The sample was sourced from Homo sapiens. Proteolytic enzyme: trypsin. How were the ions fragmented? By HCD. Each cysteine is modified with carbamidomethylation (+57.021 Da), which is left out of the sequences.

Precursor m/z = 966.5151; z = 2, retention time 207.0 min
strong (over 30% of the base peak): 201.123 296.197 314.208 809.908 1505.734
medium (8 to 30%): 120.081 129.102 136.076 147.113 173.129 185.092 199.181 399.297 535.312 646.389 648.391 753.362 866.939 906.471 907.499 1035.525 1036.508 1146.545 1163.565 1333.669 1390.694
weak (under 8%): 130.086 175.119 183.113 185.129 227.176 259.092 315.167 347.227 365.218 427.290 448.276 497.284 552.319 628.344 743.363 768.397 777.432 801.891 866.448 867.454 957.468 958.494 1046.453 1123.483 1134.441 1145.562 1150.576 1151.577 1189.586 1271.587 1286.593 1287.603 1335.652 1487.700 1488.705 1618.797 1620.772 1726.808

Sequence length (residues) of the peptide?
The peptide has 18 residues.

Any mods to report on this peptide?
Reportable modification: yes; deamidation on N5.

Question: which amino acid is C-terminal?
Lysine, symbol K.

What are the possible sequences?
LSLLN(deam)GGLQEEELSTSLK [confident, 99%]

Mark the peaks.
147.113 is y1; 347.227 is y3; 448.276 is y4; 535.312 is y5; 648.391 is y6; 777.432 is y7; 906.471 is y8; 1035.525 is y9; 1163.565 is y10; 1333.669 is y12; 1390.694 is y13; 1505.734 is y14; 753.362 is y14²⁺; 1618.797 is y15; 809.908 is y15²⁺; 866.448 is y16²⁺; 201.123 is b2; 314.208 is b3; 427.290 is b4; 129.102 is y1-H2O; 130.086 is y1-NH3; 1145.562 is y10-H2O; 1146.545 is y10-NH3; 1487.700 is y14-H2O; 1488.705 is y14-NH3; 183.113 is b2-H2O; 296.197 is b3-H2O; 173.129 is a2; 399.297 is a4; 199.181 is LL-CO internal; 227.176 is LL internal; 259.092 is EE internal

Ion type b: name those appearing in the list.
b2, b3 and b4.

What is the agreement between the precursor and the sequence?
The calculated value is m/z 966.5122, and the resulting error is +3.0 ppm.

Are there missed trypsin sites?
Missed sites: 0.

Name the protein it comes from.
Kinesin-like protein KIF20A (KIF20A, O95235), residues 225 to 242.